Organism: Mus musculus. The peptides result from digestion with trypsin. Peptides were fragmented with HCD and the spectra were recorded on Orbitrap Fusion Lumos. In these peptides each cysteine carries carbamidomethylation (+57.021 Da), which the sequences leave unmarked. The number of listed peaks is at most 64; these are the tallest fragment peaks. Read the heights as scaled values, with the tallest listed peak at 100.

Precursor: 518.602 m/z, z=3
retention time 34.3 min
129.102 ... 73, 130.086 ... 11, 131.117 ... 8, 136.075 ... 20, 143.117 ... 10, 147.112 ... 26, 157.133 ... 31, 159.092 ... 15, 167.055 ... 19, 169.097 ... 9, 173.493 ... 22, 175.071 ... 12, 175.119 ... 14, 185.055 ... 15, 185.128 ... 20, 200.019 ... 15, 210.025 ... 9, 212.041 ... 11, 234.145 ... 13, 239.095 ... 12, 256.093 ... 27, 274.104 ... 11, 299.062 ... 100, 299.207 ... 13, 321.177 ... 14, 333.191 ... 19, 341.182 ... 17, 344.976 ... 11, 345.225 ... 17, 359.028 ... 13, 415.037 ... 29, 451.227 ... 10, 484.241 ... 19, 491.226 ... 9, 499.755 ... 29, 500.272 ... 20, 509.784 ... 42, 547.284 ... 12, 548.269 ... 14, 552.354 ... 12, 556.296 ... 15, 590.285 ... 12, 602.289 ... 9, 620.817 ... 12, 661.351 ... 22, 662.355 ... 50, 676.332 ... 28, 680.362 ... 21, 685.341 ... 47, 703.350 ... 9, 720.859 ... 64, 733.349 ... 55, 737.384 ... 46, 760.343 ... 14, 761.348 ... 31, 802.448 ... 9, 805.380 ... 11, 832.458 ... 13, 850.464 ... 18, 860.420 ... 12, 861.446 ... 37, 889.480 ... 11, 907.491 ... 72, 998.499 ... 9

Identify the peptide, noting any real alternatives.
LAEELHKGESDVAR
Est. probability: 99%

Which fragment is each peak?
  720.859 y13++
  733.349 y7
  685.341 y12++
  861.446 y8
  157.133 a2
  499.755 y9++
  676.332 y6
  256.093 int(GES-H2O)
  185.128 b2
  345.225 y3
  556.296 b5
  175.119 y1
  547.284 y5
  620.817 y11++
  274.104 int(GES)
  998.499 y9
Likely also present: KGIGPVYSSK [z=2] - y1 147.112, y2 234.145, b3 299.207, y3 321.177, y4 484.241, b6 552.354, y6 680.362, y7 737.384, b8 802.448, y8 850.464, b9 889.480, y9 907.491